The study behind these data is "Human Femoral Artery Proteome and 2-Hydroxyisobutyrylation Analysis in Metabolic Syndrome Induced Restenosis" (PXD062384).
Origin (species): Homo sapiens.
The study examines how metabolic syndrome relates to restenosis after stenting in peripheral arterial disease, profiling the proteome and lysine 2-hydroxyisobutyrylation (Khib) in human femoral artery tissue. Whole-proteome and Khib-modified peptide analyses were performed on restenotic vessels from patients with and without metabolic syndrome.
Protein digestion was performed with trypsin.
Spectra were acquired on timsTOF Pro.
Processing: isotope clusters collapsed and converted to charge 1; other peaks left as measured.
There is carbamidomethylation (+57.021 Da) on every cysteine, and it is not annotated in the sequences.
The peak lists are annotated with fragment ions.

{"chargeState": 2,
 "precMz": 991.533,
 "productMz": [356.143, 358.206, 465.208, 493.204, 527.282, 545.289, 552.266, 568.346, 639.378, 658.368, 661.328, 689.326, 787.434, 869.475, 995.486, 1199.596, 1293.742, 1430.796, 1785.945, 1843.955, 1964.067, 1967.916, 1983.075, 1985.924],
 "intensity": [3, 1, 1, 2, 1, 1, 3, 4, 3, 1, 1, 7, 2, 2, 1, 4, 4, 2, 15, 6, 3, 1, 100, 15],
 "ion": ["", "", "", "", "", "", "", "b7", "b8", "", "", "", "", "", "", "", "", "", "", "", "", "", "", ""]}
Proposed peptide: AAALALGAAAGCMLKSGRHR, probability 60%
Observed mass: 1981.051 Da